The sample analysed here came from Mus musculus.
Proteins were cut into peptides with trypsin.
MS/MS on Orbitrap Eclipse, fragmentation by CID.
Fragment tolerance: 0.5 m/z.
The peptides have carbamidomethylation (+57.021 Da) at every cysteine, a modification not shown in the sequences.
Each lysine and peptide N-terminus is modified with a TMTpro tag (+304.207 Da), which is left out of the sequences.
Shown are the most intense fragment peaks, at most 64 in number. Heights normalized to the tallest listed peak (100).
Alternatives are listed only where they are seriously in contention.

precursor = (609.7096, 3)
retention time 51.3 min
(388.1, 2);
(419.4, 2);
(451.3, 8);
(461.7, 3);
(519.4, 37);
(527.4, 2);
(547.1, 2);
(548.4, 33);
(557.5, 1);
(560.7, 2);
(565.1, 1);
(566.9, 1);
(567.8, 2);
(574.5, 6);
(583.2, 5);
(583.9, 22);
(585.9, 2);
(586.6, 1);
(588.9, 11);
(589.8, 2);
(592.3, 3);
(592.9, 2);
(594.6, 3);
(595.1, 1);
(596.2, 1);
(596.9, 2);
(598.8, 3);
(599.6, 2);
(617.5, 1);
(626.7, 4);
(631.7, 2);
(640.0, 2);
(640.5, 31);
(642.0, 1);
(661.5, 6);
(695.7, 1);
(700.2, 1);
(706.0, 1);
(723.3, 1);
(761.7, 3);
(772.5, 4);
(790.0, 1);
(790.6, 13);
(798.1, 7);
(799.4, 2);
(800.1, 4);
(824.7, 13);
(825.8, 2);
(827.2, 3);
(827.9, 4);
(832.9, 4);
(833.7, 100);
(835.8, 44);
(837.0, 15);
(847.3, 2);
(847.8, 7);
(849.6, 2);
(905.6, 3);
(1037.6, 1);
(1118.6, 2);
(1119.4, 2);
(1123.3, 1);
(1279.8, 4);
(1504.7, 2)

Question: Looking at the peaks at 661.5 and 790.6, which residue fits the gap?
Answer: It works out to 129.1, which fits glutamate (E) (residue mass 129.0).

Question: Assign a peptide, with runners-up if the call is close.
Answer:
1) NKADELPK, probability 99%

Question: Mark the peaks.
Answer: 451.3 (y1) | 548.4 (y2) | 661.5 (y3) | 790.6 (y4) | 1037.6 (b4) | 519.4 (b4++) | 583.9 (b5++) | 1279.8 (b6) | 640.5 (b6++) | 772.5 (y4-H2O) | 833.7 (b2-H2O)

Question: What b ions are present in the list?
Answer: b4, b5 and b6.

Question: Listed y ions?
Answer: y1, y2, y3 and y4.

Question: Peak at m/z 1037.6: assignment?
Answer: It is b4 at m/z 1037.6: the first 4 residues (NKAD), charge 1+.